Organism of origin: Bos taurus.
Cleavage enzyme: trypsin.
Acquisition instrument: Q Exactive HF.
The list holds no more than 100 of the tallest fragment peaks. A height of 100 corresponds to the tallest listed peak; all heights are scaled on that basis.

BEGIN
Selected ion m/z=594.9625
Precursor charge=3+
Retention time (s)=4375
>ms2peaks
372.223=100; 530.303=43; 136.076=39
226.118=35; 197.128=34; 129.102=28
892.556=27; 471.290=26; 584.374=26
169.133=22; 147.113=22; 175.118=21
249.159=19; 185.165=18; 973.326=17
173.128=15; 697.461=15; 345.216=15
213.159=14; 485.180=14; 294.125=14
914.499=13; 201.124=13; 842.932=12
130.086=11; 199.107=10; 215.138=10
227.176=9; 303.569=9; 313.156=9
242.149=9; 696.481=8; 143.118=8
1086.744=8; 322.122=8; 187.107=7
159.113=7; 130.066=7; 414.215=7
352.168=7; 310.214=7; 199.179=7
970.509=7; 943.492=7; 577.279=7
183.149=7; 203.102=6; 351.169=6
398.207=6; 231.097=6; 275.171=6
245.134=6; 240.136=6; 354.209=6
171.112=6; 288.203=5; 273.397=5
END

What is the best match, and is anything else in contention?
C[Propionamide]FYNSDGDLLIVPQK
Conf.: almost certain, 99%

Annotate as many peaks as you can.
147.113 is y1 +K, 275.171 is y2 +Q, 372.223 is y3 +P, 471.290 is y4 +V, 584.374 is y5 +I, 697.461 is y6 +L, 322.122 is b2 +C[Propionamide]F, 485.180 is b3 +Y, 973.326 is b8, 129.102 is y1-H2O, 130.086 is y1-NH3, 294.125 is a2, 310.214 is internal IVP, 136.076 is imm Y

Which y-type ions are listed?
y1, y2, y3, y4, y5 and y6.

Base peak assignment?
Ion: y3. m/z: 372.223. Corresponds to the last 3 residues (PQK), charge 1+.

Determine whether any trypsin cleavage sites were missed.
No site was missed.

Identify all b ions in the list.
b2, b3 and b8.